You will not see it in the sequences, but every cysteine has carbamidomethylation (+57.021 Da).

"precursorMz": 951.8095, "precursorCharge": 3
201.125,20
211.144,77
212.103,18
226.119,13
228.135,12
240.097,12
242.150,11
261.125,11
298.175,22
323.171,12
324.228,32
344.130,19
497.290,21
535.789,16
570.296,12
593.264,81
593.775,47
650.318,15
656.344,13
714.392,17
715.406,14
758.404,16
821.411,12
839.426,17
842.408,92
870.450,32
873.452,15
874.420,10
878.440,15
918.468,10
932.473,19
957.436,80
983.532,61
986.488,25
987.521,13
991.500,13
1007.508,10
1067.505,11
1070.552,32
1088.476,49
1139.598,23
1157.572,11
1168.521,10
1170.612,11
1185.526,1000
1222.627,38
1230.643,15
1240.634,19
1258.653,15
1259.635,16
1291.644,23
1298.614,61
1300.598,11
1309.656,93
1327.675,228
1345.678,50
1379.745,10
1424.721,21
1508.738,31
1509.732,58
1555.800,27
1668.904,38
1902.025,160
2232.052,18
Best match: IVFHPEFLSSTSPLLPMDYEEFVR 50%; alternatively VIFHPEFLSSTSPLLPMDYEEFVR 40%
The fragments do not clearly separate these candidates.
Neutral mass: 2852.407 Da
Peak labels for the first candidate: y9 (1185.53) | b12-18 (1327.68) | y6 (842.41) | y9^2 (593.26) | y7 (957.44) | PL internal (211.14) | y10 (1298.61) | b8 (983.53) | b12 (1345.68) | y8 (1088.48) | b15 (1668.90) | b9 (1070.55) | PLL internal (324.23) | b7 (870.45) | y12 (1508.74) | b14 (1555.80) | b10-18 (1139.60) | SPL internal (298.18) | b4 (497.29) | b13-18 (1424.72) | LS internal (201.13) | b11-18 (1240.63) | PMD internal (344.13) | b9^2 (535.79) | b11 (1258.65) | b10-18^2 (570.30) | y9-17 (1168.52)

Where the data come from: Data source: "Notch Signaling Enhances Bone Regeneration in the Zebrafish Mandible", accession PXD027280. This sample is of Danio rerio origin. The sample: material: regenerating mandible tissue. For digestion, trypsin was used. The spectra were recorded on Q Exactive HF. Fragment m/z values are singly charged equivalents where a charge could be assigned, and as recorded otherwise.